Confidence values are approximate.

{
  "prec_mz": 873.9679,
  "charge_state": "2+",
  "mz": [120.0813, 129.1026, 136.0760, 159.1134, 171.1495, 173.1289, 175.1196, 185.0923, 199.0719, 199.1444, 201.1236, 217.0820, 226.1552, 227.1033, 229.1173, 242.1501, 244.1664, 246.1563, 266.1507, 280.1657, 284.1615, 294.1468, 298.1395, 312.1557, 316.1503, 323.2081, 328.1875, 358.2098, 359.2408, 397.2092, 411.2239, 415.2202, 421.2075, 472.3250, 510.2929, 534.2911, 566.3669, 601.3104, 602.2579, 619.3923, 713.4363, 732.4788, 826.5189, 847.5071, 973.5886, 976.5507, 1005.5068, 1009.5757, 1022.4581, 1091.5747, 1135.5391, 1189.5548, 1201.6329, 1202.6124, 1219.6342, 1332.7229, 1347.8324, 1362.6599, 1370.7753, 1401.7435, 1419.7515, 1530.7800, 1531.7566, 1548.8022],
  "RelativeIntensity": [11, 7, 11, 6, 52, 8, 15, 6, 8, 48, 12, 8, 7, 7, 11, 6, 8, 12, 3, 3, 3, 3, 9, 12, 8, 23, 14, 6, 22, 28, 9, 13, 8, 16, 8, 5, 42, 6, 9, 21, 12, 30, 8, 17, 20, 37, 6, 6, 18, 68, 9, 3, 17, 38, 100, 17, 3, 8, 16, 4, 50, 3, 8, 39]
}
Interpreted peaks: 175.12 (y1 +R), 246.16 (y2 +A), 359.24 (y3 +L), 472.33 (y4 +I), 619.39 (y5 +F), 732.48 (y6 +L), 847.51 (y7 +D), 976.55 (y8 +E), 1091.57 (y9 +D), 1219.63 (y10 +Q), 1332.72 (y11 +I), 1419.75 (y12 +S), 1548.80 (y13 +E), 199.14 (b2 +VV), 328.19 (b3 +E), 415.22 (b4 +S), 1201.63 (y10-H2O), 1202.61 (y10-NH3), 601.31 (y10-H2O 2+), 1401.74 (y12-H2O), 1530.78 (y13-H2O), 1531.76 (y13-NH3), 397.21 (b4-H2O), 510.29 (b5-H2O), 171.15 (a2), 173.13 (internal SI-CO), 199.07 (internal ES-H2O), 201.12 (internal SI), 217.08 (internal ES), 229.12 (internal VE), 242.15 (internal IQ), 298.14 (internal VES-H2O), 316.15 (internal VES), 120.08 (immonium F)
Leading candidate: VVESIQDEDLFILAR
Estimated confidence: confident
Elemental formula: C78H127N19O26
Bond coverage: 13 of 14
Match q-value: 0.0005
Protein match: Uncharacterized protein (SMACR_06085, A0A8S8ZPP3)
Taxon: Sordaria macrospora

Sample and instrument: Organism(s): Sordaria macrospora. The sample: material: mycelium; medium: biomalt maize medium (BMM), liquid; time: 3 days growth; extract: anti-TagRFP-T pulldown, in-gel tryptic digest. The digesting enzyme was trypsin. Instrument = Q Exactive HF. Peaks come from MaxQuant's processed lists, in which most multiply charged fragments are given as 1+.